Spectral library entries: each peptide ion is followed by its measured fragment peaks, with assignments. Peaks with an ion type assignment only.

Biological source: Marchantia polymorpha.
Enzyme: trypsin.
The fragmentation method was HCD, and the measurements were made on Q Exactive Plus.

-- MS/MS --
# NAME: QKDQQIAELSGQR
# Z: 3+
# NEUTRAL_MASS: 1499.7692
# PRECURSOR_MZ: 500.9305
#m/z  相対強度  帰属
101.072  22.9  a1
102.055  27.9  immonium E
120.081  33.9  b2-18^2+
157.133  20.3  int(IA-28)
175.119  51.9  y1
185.128  13.1  int(IA)
201.087  13.3  int(AE)
240.134  12.9  b2-17
306.143  12.6  b5-17^2+
360.200  35.7  y3
447.229  97.1  y4
483.221  15.6  b4-17
560.311  58.9  y5
611.276  22.0  b5-17
628.303  13.3  b5
689.357  86.4  y6
724.360  18.7  b6-17
742.384  12.8  y7-18
760.396  100.0  y7
ID confidence: 0.99

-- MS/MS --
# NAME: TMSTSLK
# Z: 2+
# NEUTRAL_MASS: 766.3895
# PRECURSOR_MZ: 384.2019
#m/z  相対強度  帰属
104.053  16.6  immonium M
129.102  31.6  y1-18
130.086  14.6  y1-17
147.112  32.0  y1
173.128  8.9  int(SL-28)
201.123  26.5  int(SL)
205.100  82.3  a2
233.094  13.4  b2
258.108  20.1  int(STS-18)
260.196  10.5  y2
276.117  6.4  int(STS)
347.228  14.8  y3
375.197  5.1  parent-18^2+
448.275  8.1  y4
517.295  6.0  y5-18
535.307  100.0  y5
648.333  7.4  y6-18
666.347  20.9  y6
ID confidence: 0.99

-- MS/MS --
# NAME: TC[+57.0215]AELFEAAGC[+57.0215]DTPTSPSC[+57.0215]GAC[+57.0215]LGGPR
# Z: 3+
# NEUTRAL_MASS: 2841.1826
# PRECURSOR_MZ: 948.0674
#m/z  相対強度  帰属
133.043  7.2  immonium C(cam)
171.112  8.4  int(LG)
262.085  18.2  b2
329.192  8.1  y3
333.121  10.1  b3
361.115  8.9  int(C[+57.0215]AE)
386.213  24.1  y4
434.132  7.4  int(GC[+57.0215]DT)
444.151  7.3  b4-18
462.164  15.4  b4
499.301  8.3  y5
557.239  8.2  b5-18
566.254  41.0  y11^2+
575.249  11.0  b5
600.763  8.1  y12-18^2+
609.769  22.1  y12^2+
659.332  13.1  y6
708.820  44.3  y14^2+
722.317  11.1  b6
730.364  8.7  y7
787.383  24.5  y8
851.360  8.9  b7
922.391  8.2  b8
1034.453  12.6  y10
1131.500  100.0  y11
1218.536  25.1  y12
1319.579  10.5  y13
1416.633  48.5  y14
ID confidence: 0.99